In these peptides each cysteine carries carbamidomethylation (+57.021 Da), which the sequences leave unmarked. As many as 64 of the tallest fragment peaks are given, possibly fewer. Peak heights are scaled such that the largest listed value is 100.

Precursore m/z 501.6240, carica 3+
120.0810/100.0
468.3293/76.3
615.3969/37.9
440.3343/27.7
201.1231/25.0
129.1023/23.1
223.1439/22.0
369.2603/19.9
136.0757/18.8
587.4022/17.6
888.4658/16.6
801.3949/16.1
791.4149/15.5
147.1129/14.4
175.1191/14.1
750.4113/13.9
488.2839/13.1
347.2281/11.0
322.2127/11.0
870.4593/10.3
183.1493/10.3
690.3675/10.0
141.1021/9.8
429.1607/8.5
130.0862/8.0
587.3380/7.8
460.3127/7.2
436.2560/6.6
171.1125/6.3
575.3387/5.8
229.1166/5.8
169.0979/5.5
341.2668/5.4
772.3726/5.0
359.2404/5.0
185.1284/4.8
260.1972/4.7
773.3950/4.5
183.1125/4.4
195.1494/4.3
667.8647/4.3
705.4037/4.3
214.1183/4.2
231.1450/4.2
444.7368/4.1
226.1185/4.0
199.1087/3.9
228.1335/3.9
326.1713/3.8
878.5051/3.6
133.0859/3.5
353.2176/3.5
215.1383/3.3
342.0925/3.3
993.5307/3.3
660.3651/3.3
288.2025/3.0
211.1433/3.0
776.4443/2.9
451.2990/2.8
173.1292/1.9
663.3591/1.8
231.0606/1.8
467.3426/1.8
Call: RLVVFPTDDISLK [99%]
Calculated mass: 1501.8504 Da; Precursor error: -0.2 ppm; Intensity explained: 67%; Observed mass: 1501.850 Da; Order taken from the database: R1-V3
Peak labels:
m/z 120.0810: F immonium
m/z 129.1023: y1-18
m/z 130.0862: y1-17
m/z 147.1129: y1
m/z 171.1125: int. PT-28
m/z 173.1292: int. IS-28
m/z 183.1125: int. IS-18
m/z 199.1087: int. PT
m/z 201.1231: int. IS
m/z 229.1166: int. DI
m/z 231.0606: int. DD
m/z 260.1972: y2
m/z 341.2668: a3
m/z 347.2281: y3
m/z 369.2603: b3
m/z 429.1607: int. PTDD
m/z 440.3343: a4
m/z 444.7368: y8^2+
m/z 451.2990: b4-17
m/z 460.3127: y4
m/z 468.3293: b4
m/z 575.3387: y5
m/z 587.4022: a5
m/z 615.3969: b5
m/z 690.3675: y6
m/z 791.4149: y7
m/z 870.4593: y8-18
m/z 888.4658: y8

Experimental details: The sample is from Mus musculus. Proteolytic enzyme: trypsin. Instrument used: Q Exactive Plus.